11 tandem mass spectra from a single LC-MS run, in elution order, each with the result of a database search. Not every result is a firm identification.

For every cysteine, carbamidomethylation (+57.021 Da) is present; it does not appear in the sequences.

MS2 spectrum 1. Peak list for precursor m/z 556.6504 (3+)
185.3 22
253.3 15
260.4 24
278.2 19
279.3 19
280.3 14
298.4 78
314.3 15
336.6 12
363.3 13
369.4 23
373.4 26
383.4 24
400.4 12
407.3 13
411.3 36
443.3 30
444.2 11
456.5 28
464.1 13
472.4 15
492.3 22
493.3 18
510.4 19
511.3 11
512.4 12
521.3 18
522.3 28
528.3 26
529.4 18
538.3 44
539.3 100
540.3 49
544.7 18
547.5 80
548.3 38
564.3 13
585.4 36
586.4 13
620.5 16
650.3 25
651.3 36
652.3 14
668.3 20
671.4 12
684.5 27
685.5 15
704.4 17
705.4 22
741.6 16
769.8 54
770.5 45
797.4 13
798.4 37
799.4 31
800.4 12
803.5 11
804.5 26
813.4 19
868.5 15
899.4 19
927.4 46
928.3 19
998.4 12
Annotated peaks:
* 369.4 = y3
* 185.3 = y3^2
* 668.3 = y6
* 620.5 = y11^2
* 741.6 = y13^2
* 868.5 = b8
* 411.3 = b4-17
* 539.3 = b5-18
* 400.4 = y7^2 or a4
* 769.8 = y14^2 or b7
Proposed peptide: KGLEELVVMGNKPPR isolated at M+1
Probability correct: 95%
Elemental formula: C73H127N21O21S; Matched intensity: 19%; Species: Chlamydomonas reinhardtii; Precursor neutral mass: 1666.929 Da (M+1 peak); Residues the ladder does not order: K1-G2, L3-E4, E5-V8, G10-K12, P13-R15

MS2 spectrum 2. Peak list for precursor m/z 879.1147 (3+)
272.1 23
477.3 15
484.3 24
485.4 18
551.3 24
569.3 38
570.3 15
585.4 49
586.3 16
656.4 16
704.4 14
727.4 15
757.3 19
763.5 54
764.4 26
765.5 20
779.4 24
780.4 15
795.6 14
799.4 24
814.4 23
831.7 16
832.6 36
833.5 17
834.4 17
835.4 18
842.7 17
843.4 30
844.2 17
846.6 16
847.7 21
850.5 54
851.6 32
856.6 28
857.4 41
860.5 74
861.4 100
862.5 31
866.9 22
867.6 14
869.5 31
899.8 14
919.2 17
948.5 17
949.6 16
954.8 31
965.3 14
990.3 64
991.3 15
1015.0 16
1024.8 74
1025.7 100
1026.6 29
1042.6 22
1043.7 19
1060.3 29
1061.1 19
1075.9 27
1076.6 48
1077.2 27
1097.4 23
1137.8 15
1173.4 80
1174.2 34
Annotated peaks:
* 272.1 = y2
* 484.3 = y4
* 585.4 = y5
* 656.4 = y6
* 727.4 = y7
* 869.5 = y9
* 704.4 = b20^2
* 954.8 = b26^2
* 990.3 = b27^2
* 1025.7 = b28^2
* 1075.9 = b29^2
* 551.3 = b8-18
* 861.4 = b12-18
* 1173.4 = b31-18^2
* 569.3 = b8 or b16^2
* 919.2 = b25^2 or y22-18^2
* 586.3 = y5 13C
* 862.5 = b12-18 13C
Proposed peptide: GAGAAGLAPGGVGGGSGVGGVSTAAAAATPDPR isolated at M+1
Probability correct: 90%
Elemental formula: C109H180N36O40; Matched intensity: 37%; Species: Chlamydomonas reinhardtii; Precursor neutral mass: 2634.322 Da (M+1 peak); Residues the ladder does not order: G1-G20, V21-A24, P30-D31, P32-R33

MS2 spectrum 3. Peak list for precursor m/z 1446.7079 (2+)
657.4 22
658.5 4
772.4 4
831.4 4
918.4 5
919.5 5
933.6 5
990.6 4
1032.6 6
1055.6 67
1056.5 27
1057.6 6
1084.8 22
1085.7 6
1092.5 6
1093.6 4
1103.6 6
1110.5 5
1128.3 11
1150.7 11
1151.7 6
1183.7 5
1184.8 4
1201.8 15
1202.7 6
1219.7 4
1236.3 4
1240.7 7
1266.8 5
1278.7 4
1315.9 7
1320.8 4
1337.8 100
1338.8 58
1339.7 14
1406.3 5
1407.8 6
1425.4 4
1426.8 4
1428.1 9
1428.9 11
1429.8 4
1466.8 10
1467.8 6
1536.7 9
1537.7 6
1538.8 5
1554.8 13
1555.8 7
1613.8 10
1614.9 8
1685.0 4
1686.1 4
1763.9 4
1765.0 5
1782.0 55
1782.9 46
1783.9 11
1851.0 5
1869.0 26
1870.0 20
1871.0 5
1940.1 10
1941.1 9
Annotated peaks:
* 657.4 = y6
* 772.4 = y7
* 1055.6 = y10
* 1183.7 = y11
* 1240.7 = y12
* 1337.8 = y13
* 1466.8 = y14
* 1613.8 = y15
* 1685.0 = y16
* 1782.0 = y17
* 1869.0 = y18
* 1940.1 = y19
* 1084.8 = y21^2
* 1128.3 = y22^2
* 1201.8 = y23^2
* 1315.9 = y25^2
* 1110.5 = b10
* 1278.7 = b12
* 1554.8 = b14
* 1320.8 = y13-17
* 1763.9 = y17-18
* 1765.0 = y17-17
* 1851.0 = y18-18
* 1092.5 = b10-18
* 1407.8 = b13-18
* 1536.7 = b14-18
* 658.5 = y6 13C
* 1056.5 = y10 13C
* 1184.8 = y11 13C
* 1338.8 = y13 13C
* 1467.8 = y14 13C
* 1555.8 = b14 13C
* 1614.9 = y15 13C
* 1686.1 = y16 13C
* 1782.9 = y17 13C
* 1870.0 = y18 13C
* 1941.1 = y19 13C
Proposed peptide: FNVEFSPMASPAFEPGKPGEDAIQVAR isolated at M+1
Probability correct: 99%
Elemental formula: C130H195N33O40S; Matched intensity: 79%; Species: Chlamydomonas reinhardtii; Precursor neutral mass: 2891.401 Da (M+1 peak); Residues the ladder does not order: F1-N2, V3-E4, P7-M8, P18-E20, A22-R27

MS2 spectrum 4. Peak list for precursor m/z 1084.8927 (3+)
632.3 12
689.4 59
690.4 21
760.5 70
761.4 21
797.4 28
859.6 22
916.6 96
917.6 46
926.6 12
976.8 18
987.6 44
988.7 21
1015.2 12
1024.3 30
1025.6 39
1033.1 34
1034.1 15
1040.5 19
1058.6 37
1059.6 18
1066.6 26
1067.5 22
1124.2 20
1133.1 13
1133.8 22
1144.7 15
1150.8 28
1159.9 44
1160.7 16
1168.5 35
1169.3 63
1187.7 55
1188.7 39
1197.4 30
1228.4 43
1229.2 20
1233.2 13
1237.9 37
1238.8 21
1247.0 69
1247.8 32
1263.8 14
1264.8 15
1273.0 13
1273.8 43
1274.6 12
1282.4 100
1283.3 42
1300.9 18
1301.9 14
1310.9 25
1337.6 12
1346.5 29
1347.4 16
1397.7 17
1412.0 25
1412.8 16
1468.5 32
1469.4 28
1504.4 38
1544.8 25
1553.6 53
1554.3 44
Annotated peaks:
* 689.4 = y7
* 760.5 = y8
* 859.6 = y9
* 916.6 = y10
* 987.6 = y11
* 1058.6 = y12
* 1187.7 = y13
* 1300.9 = y14
* 1228.4 = y26^2
* 797.4 = b8
* 1263.8 = b14
* 976.8 = b20^2
* 1033.1 = b21^2
* 1133.1 = b23^2
* 1168.5 = b24^2
* 1197.4 = b25^2
* 1247.0 = b26^2
* 1282.4 = b27^2
* 1310.9 = b28^2
* 1346.5 = b29^2
* 1412.0 = b30^2
* 1468.5 = b31^2
* 1553.6 = b33^2
* 1124.2 = b23-18^2
* 632.3 = y6 or b14^2
* 690.4 = y7 13C
* 761.4 = y8 13C
* 917.6 = y10 13C
* 988.7 = y11 13C
* 1059.6 = y12 13C
* 1188.7 = y13 13C
* 1301.9 = y14 13C
Proposed peptide: SVTISHATPGGAALTDQDQTLEAAGVAGAMLAVK isolated at M+1
Probability correct: 90%
Elemental formula: C138H231N39O49S; Matched intensity: 59%; Species: Chlamydomonas reinhardtii; Precursor neutral mass: 3251.656 Da (M+1 peak); Residues the ladder does not order: S1-T8, P9-L14, T15-T20, A32-V33

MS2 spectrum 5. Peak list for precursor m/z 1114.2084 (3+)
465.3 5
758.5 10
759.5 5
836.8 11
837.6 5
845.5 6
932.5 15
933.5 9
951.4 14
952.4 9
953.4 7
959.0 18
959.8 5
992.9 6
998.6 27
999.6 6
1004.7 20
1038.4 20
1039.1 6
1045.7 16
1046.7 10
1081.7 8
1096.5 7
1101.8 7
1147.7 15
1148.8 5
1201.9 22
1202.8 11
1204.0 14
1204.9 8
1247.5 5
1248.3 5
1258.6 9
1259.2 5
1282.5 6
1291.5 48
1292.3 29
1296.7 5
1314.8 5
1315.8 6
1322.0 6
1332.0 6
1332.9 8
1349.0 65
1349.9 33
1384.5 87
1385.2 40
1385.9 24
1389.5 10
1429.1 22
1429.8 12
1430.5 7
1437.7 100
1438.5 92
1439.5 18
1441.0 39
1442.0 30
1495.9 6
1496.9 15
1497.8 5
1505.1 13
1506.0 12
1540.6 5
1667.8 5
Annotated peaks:
* 1004.7 = y19^2
* 1291.5 = y24^2
* 1349.0 = y25^2
* 1384.5 = y26^2
* 1441.0 = y27^2
* 1505.1 = y28^2
* 1540.6 = y29^2
* 758.5 = b8
* 1389.5 = b27^2
* 1496.9 = b29^2
* 1495.9 = y28-18^2
* 759.5 = b8 13C
Proposed peptide: STAAQLADPYTLVVAADDKGEAEGQLYVDDGR isolated at M+2
Probability correct: 70%
Precursor neutral mass: 3339.603 Da (M+2 peak)

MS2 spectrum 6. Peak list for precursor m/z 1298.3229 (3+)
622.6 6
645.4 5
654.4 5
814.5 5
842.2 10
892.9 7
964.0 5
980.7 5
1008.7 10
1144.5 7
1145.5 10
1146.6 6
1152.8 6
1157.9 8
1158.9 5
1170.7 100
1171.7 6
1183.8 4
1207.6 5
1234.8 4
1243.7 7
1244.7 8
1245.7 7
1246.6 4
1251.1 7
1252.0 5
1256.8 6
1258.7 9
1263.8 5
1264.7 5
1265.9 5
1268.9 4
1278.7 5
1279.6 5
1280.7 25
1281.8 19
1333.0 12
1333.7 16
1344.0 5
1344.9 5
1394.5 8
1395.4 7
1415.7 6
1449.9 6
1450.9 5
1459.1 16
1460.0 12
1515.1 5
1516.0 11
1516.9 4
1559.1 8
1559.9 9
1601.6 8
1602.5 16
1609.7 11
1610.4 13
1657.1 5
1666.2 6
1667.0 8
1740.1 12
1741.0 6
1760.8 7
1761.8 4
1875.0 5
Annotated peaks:
* 1243.7 = y12
* 842.2 = y17^2
* 1157.9 = y24^2
* 1394.5 = y29^2
* 1459.1 = y30^2
* 1559.1 = y32^2
* 1609.7 = y33^2
* 1144.5 = b24-18^2
Proposed peptide: ASVGVFLTSLETDASVSDADAATPTGLAPAGPGTRPYTAR isolated at M+2
Probability correct: 90%
Elemental formula: C168H268N46O60; Matched intensity: 13%; Species: Chlamydomonas reinhardtii; Precursor neutral mass: 3891.947 Da (M+2 peak); Residues the ladder does not order: A1-L7, S9-L10, T12-V16, S17-T23, P24-A28, P29-R40

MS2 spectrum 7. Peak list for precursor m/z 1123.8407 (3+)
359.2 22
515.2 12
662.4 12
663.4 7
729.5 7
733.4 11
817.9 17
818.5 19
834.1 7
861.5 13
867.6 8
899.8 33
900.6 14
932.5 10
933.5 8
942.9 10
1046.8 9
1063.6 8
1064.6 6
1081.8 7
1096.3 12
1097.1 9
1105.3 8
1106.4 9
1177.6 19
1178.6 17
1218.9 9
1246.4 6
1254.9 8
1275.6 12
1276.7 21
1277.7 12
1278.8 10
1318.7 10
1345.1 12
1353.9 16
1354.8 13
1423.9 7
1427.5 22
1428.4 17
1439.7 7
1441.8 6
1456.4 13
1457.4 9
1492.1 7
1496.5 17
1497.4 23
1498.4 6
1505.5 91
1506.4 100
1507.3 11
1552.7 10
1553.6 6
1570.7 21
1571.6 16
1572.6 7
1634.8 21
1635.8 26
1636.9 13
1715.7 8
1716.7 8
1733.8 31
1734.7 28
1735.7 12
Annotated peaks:
* 359.2 = y3
* 515.2 = y5
* 662.4 = y6
* 733.4 = y7
* 861.5 = y8
* 932.5 = y9
* 1063.6 = y10
* 1177.6 = y11
* 1276.7 = y12
* 1423.9 = y13
* 1635.8 = y15
* 818.5 = y15^2
* 899.8 = y16^2
* 729.5 = b12^2
* 1570.7 = b13
* 1733.8 = b14
* 867.6 = b14^2
* 1046.8 = b17^2
* 1096.3 = b18^2
* 1218.9 = b20^2
* 1254.9 = b21^2
* 1318.7 = b22^2
* 1353.9 = b23^2
* 1427.5 = b24^2
* 1456.4 = b25^2
* 1505.5 = b26^2
* 1439.7 = b12-18
* 1552.7 = b13-18
* 1715.7 = b14-18
* 1345.1 = b23-18^2
* 663.4 = y6 13C
* 933.5 = y9 13C
* 1064.6 = y10 13C
* 1178.6 = y11 13C
* 1277.7 = y12 13C
* 1571.6 = b13 13C
* 1636.9 = y15 13C
* 1734.7 = b14 13C
Proposed peptide: ESEWHATQDEEDIYPN[+0.9840]FVNMAQAFGVPSR isolated at M+1
Probability correct: 55%
Other candidates: ESEWHATQDEEDIYPNFVNMAQAFGVPSR isolated at M+2, probability 25%; ESEWHATQDEEDIYPNFVN[+0.9840]MAQAFGVPSR isolated at M+1, probability 5%
Precursor neutral mass: 3368.500 Da (M+1 peak)

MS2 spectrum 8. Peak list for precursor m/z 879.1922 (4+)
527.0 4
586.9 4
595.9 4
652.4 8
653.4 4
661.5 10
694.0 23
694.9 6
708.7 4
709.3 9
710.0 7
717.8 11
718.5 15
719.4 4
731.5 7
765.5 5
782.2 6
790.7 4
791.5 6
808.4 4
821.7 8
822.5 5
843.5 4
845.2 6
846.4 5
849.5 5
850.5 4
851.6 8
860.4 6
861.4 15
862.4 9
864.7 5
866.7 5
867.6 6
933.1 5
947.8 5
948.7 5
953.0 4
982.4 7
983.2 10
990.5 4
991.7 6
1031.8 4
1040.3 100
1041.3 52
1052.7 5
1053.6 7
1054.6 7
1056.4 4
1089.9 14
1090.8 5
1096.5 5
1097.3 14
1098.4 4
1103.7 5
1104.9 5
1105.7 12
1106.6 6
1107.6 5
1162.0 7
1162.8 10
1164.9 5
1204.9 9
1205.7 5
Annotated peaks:
* 1040.3 = y18^2
* 694.0 = y18^3
* 1089.9 = y29^3
* 990.5 = b9
* 717.8 = b13^2
* 661.5 = b12^2 or y17^3
Proposed peptide: VFTGNRPSMSIMLPSCTAYTVGQLLAIYEHR isolated at M+1
Probability correct: 70%
Other candidates: VFTGN[+0.9840]RPSMSIMLPSCTAYTVGQLLAIYEHR, probability 5%
Precursor neutral mass: 3512.740 Da (M+1 peak)

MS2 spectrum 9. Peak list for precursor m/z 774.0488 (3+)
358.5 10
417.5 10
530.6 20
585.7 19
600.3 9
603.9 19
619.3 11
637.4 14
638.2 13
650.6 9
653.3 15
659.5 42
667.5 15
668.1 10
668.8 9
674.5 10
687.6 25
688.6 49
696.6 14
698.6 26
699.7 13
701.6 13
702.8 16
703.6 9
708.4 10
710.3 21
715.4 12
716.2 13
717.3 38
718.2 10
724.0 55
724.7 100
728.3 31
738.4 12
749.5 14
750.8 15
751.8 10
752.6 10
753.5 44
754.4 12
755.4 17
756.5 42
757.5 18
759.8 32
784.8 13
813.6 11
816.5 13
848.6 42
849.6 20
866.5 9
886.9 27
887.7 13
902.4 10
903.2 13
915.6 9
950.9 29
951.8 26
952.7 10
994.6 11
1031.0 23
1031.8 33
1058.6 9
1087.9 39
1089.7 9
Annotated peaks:
* 816.5 = y7
* 915.6 = y8
* 659.5 = y12^2
* 667.5 = b12^2
* 702.8 = b13^2
* 902.4 = b17^2
Proposed peptide: SECPQVAETLFAAVDNAVLER isolated at M+1
Probability correct: 60%
Precursor neutral mass: 2319.125 Da (M+1 peak)

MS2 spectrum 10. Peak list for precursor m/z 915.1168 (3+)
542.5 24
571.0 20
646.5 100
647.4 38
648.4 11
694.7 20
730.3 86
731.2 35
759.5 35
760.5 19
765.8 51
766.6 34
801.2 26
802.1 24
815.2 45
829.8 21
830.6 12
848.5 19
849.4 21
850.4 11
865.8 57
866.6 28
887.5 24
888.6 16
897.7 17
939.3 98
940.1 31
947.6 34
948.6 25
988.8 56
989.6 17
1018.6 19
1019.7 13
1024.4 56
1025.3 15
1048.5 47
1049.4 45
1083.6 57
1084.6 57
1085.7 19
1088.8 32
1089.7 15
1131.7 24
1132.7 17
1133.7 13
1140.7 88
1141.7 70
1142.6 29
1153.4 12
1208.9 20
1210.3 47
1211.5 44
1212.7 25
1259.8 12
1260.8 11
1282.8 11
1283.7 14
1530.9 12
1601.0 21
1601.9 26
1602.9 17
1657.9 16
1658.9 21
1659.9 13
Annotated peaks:
* 815.2 = y14^2
* 865.8 = y15^2
* 939.3 = y16^2
* 988.8 = y17^2
* 1024.4 = y18^2
* 1088.8 = y19^2
* 1153.4 = y20^2
* 1210.3 = y21^2
Proposed peptide: YCNEEAVFTPEQVMAMVIVDLKR isolated at M+1
Probability correct: 85%
Elemental formula: C120H192N30O37S3; Matched intensity: 20%; Species: Chlamydomonas reinhardtii; Precursor neutral mass: 2742.329 Da (M+1 peak); Residues the ladder does not order: Y1-C2, P10-R23

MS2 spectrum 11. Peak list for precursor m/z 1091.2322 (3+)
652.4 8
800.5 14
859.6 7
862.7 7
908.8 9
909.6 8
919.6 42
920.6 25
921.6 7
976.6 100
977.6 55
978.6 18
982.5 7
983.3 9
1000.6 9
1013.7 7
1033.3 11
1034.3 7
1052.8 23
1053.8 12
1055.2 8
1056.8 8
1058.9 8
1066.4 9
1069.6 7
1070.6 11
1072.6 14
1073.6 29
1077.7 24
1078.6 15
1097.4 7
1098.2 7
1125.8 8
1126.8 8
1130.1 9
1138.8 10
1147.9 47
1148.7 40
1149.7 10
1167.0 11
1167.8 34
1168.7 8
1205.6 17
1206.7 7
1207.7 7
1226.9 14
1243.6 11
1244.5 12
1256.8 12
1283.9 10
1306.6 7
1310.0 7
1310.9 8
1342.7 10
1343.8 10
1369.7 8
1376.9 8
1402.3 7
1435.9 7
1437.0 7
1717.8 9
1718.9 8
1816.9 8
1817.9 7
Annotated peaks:
* 652.4 = y6
* 919.6 = y9
* 976.6 = y10
* 1077.7 = y11
* 1205.6 = y13
* 800.5 = b7
* 1000.6 = b9
* 1243.6 = b12
* 1342.7 = b13
* 1717.8 = b16
* 859.6 = b16^2
* 1816.9 = b17
* 908.8 = b17^2
* 1033.3 = b19^2
* 1147.9 = b22^2
* 1126.8 = y23-18^2
* 1069.6 = b10-18
* 1052.8 = b20-18^2
* 1138.8 = b22-18^2
* 920.6 = y9 13C
* 977.6 = y10 13C
* 1078.6 = y11 13C
* 1206.7 = y13 13C
* 1343.8 = b13 13C
* 1718.9 = b16 13C
* 1817.9 = b17 13C
Proposed peptide: DVGTQWIAESGVVDLFVFTGATGPAVLASYAK isolated at M+2
Probability correct: 90%
Elemental formula: C151H229N35O46; Matched intensity: 55%; Species: Chlamydomonas reinhardtii; Precursor neutral mass: 3270.675 Da (M+2 peak); Residues the ladder does not order: D1-I7, A8-E9, S10-V12, D14-F16, F18-T19, G20-A21, P24-V26, L27-K32

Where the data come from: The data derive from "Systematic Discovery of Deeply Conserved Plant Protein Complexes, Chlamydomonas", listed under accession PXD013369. The origin of the sample is Chlamydomonas reinhardtii. Recorded for this sample: run type: fraction series; material: whole cells; fraction: 50. The proteins were cleaved with trypsin. Which fragmentation method? CID. MS2 resolution: low (0.5 m/z tolerance).